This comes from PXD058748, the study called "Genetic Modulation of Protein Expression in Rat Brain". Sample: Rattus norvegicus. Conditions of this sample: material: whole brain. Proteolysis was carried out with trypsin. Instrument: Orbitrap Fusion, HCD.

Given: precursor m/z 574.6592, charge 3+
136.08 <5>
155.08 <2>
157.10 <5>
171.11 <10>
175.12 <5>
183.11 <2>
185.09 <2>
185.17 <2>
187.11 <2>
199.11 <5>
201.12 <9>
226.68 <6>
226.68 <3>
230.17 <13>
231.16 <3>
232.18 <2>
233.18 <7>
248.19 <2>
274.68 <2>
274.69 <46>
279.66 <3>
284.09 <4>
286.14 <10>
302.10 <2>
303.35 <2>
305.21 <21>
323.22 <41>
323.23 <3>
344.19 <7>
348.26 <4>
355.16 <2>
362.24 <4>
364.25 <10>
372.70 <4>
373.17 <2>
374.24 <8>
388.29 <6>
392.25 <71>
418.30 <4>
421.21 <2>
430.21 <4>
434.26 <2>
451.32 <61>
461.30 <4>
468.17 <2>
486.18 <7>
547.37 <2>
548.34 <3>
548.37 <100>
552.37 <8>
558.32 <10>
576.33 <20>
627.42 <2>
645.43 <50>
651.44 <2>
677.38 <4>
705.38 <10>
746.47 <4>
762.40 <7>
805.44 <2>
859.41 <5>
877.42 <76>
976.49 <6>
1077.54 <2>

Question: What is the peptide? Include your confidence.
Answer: (+304.21)-SPSEGDVTPPK(+304.21), high

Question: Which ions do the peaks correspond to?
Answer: 451.32 (y1+), 548.37 (y2+), 274.69 (y2++), 645.43 (y3+), 323.22 (y3++), 746.47 (y4+), 392.25 (b1+), 576.33 (b3+), 705.38 (b4+), 762.40 (b5+), 877.42 (b6+), 976.49 (b7+), 1077.54 (b8+), 627.42 (y3-H2O+), 558.32 (b3-H2O+), 859.41 (b6-H2O+), 364.25 (a1+), 461.30 (a2+), 548.34 (a3+), 677.38 (a4+), 157.10 (PS-CO internal), 171.11 (TP-CO internal), 183.11 (VT-H2O internal), 185.09 (PS internal), 199.11 (TP internal), 201.12 (VT internal), 284.09 (EGD-H2O internal), 302.10 (EGD internal), 373.17 (GDVT internal), 486.18 (PSEGD internal), 305.21 (cleaved tag)

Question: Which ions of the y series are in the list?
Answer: y1, y2, y3 and y4.

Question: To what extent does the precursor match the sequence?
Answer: That is an error of +3.8 ppm, since the calculated m/z is 574.6570.

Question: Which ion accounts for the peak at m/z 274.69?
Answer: At m/z 274.69: y2++, corresponding to the last 2 residues (PK), charge 2+.